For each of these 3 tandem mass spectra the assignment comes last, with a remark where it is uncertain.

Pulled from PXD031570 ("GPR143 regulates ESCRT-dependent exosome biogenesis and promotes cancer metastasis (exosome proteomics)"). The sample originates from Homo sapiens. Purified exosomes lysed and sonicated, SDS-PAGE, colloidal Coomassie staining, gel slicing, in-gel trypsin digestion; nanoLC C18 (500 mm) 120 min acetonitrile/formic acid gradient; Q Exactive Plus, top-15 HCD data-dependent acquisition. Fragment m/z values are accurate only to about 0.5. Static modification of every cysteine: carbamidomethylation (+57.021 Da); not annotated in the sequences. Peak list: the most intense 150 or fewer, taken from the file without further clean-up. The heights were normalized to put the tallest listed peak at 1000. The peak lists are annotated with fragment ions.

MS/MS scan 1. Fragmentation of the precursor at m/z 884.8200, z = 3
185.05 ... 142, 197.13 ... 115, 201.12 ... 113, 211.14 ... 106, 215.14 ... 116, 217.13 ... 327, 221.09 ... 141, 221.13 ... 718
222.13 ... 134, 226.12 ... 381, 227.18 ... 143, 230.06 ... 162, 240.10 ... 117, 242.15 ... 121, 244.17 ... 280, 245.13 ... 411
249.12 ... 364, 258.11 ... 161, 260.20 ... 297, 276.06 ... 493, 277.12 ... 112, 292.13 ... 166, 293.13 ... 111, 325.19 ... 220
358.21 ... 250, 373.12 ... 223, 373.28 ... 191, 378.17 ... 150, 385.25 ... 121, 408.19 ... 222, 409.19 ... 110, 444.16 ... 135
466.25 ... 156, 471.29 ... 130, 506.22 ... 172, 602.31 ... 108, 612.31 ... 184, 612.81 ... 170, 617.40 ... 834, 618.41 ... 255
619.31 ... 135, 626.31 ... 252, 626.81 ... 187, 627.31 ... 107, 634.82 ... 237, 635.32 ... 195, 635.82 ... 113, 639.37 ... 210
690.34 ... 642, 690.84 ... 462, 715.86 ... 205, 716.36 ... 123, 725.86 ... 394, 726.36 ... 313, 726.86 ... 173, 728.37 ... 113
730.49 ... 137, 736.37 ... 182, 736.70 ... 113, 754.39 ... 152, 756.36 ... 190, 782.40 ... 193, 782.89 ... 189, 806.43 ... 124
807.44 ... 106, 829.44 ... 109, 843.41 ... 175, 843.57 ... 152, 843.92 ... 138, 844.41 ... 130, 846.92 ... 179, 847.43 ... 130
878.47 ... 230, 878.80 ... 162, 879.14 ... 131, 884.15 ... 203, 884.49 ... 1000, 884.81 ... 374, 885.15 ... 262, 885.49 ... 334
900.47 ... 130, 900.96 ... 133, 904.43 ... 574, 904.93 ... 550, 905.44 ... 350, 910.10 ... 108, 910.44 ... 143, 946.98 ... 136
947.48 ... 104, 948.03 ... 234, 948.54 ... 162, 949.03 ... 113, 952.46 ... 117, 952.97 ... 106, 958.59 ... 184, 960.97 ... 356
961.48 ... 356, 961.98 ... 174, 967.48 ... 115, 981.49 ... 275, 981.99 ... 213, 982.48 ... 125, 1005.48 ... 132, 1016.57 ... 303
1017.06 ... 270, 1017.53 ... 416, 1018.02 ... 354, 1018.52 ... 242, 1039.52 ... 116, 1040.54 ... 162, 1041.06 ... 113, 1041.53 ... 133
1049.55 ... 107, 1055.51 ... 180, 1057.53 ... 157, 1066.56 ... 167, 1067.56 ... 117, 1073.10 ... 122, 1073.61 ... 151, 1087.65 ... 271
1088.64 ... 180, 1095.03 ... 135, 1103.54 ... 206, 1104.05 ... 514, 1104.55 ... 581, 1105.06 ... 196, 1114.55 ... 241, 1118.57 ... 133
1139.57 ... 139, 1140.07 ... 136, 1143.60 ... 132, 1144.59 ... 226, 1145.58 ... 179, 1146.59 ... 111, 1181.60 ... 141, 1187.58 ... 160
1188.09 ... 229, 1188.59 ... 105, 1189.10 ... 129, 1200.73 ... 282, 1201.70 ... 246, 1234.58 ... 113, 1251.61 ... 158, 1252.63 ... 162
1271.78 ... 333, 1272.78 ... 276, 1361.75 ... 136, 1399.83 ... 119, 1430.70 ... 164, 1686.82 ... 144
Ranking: no confident match

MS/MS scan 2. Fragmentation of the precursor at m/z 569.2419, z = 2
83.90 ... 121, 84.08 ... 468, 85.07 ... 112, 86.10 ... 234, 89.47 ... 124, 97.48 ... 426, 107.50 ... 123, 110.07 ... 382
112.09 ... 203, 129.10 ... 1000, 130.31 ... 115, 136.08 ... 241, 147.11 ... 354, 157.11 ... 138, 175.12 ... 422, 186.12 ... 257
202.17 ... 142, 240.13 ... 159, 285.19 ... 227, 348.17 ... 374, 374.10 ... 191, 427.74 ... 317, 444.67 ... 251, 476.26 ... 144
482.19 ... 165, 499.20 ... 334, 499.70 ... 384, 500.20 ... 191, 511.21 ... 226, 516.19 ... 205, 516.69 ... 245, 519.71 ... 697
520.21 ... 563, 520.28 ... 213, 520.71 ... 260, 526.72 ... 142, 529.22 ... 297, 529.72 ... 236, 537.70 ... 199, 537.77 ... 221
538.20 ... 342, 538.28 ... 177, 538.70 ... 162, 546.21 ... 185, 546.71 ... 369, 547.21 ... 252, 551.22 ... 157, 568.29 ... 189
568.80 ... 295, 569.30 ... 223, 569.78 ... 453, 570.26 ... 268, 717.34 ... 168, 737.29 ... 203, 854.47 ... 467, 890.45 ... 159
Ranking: not identified

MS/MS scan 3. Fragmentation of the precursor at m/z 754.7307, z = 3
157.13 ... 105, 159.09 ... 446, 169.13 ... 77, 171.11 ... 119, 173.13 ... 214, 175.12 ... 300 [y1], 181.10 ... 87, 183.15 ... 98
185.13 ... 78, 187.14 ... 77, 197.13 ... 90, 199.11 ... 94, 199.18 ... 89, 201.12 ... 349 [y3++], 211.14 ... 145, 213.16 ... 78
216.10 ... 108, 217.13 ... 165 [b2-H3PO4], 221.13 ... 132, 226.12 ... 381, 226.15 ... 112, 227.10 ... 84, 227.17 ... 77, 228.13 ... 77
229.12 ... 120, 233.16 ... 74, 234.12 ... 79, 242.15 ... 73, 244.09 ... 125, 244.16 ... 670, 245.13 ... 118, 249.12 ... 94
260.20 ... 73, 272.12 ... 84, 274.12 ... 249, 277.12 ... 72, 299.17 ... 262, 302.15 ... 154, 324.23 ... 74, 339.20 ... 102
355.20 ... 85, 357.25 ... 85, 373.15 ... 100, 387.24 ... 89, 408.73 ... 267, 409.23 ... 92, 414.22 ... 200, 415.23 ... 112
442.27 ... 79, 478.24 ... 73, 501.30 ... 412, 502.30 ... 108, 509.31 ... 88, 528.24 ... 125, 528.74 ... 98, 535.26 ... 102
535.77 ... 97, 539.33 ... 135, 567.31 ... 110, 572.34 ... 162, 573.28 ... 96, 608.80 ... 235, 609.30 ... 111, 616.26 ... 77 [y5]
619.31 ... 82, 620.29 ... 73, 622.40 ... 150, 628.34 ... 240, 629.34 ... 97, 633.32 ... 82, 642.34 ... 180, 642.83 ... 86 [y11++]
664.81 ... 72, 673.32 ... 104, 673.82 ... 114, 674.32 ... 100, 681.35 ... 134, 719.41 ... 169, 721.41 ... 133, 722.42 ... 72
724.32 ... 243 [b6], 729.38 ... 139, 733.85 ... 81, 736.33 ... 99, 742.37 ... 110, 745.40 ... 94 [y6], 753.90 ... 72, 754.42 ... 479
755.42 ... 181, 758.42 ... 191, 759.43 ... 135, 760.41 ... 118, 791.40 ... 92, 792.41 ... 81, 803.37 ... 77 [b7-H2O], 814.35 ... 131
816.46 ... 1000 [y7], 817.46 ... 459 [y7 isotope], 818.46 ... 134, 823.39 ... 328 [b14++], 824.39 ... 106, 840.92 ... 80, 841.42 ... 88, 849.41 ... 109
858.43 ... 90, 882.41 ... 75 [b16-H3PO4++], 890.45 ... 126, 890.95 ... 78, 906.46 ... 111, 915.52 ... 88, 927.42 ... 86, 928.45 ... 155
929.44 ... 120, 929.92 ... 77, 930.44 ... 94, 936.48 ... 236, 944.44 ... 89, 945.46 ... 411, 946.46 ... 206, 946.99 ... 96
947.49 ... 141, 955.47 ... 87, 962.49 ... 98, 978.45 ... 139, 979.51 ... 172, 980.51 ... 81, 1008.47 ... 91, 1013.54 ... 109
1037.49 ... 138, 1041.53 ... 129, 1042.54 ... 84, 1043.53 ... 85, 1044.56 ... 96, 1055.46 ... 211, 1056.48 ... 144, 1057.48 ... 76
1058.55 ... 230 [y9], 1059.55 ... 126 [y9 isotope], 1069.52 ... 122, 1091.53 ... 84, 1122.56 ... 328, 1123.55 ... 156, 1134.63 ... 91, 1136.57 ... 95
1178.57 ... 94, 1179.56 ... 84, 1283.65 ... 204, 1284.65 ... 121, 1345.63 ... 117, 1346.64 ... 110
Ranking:
1. M[+15.9949]S[+79.9663]LQAPPRLLELAEQSLLR with an M+1 precursor 95%
PTMs: oxidation on M1 and phosphorylation on S2
Intensity explained: 17%
Protein: PRAME family member 12 (PRAMEF12, O95522)